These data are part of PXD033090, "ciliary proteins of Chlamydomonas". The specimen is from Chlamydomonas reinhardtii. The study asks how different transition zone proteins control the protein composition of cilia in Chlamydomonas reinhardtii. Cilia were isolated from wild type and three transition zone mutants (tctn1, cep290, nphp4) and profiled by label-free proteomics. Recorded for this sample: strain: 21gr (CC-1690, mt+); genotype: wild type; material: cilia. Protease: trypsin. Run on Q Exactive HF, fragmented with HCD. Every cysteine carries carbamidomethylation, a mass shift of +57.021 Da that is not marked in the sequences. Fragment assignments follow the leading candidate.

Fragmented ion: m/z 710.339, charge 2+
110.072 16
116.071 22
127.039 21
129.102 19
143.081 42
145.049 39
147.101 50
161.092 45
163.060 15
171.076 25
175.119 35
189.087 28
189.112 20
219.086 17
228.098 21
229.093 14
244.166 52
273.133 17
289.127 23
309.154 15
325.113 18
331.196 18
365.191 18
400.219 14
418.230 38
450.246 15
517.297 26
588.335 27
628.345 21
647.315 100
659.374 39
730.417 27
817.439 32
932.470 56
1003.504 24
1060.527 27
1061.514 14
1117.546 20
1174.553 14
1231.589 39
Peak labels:
244.166 y2
331.196 y3
418.230 y4
517.297 y5
588.335 y6
659.374 y7
730.417 y8
817.439 y9
932.470 y10
1003.504 y11
1060.527 y12
1117.546 y13
1231.589 y15
189.087 b2
129.102 y1-H2O
400.219 y4-H2O
171.076 b2-H2O
228.098 b3-H2O
161.092 a2
143.081 int(AA)
229.093 int(GGGG)
Match: STGGGGADSAAAVSSPK - high, 99%
PTMs: none; Formula: C56H94N18O25; Bonds covered: 13 of 16; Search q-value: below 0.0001; Measured neutral mass: 1418.663 Da